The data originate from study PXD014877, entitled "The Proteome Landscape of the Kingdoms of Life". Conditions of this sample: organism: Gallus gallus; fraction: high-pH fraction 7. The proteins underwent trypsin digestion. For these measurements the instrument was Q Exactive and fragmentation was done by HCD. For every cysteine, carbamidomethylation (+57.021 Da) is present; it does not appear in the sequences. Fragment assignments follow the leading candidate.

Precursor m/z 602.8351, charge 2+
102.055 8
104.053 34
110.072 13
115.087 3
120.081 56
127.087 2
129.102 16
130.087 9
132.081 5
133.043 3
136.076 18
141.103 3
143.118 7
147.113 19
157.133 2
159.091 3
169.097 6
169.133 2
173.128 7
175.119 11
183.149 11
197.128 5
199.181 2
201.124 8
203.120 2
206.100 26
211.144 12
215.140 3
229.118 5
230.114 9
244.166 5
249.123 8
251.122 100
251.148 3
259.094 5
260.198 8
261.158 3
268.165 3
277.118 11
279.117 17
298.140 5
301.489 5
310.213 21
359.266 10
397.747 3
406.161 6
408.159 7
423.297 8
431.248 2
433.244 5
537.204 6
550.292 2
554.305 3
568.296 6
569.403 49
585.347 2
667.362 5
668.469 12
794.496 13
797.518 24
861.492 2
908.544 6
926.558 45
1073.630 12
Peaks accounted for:
251.12 a2
120.08 imm. F
569.40 y5
926.56 y8
104.05 imm. M
797.52 y7
310.21 internal-VPI
147.11 y1
279.12 b2
129.10 y1-H2O
211.14 internal-PI
668.47 y6
1073.63 y9
183.15 internal-PI-CO
277.12 internal-FE
359.27 y3
130.09 y1-NH3
201.12 internal-EV-CO
249.12 internal-FE-CO
102.06 imm. E
260.20 y2
423.30 internal-PIVI
408.16 b3
908.54 y8-H2O
406.16 internal-FEE
537.20 b4
229.12 internal-EV
259.09 internal-EE
197.13 internal-VP
169.13 internal-VP-CO
Best candidate: MFEEVPIVIK
Est. probability: 99%
Elemental formula: C57H93N11O15S | Calculated monoisotopic mass: 1203.6573 Da | Intensity explained: 74% | Residues the ladder does not order: P6-I7